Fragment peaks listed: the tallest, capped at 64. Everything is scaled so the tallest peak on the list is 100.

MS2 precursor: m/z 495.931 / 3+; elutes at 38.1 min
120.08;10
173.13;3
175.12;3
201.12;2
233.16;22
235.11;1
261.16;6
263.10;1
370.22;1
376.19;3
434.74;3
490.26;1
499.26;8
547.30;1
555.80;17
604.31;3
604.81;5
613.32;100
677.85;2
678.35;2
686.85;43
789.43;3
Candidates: {"LFDLEETLGRHR": 0.99}
Share of listed intensity explained: 96%
Stretches of unproven order: T7-H11
What each peak is: 613.32: y10^2+, 686.85: y11^2+, 233.16: a2, 555.80: y9^2+, 120.08: immonium F, 499.26: y8^2+, 261.16: b2, 604.81: y10-17^2+, 376.19: b3, 434.74: y7^2+, 604.31: y10-18^2+, 175.12: y1, 678.35: y11-18^2+ isotope, 677.85: y11-18^2+, 370.22: y6^2+, 235.11: int(FD-28), 263.10: int(FD), 490.26: p-17^3+

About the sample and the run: These are HCD spectra. The peptides are synthetic standards.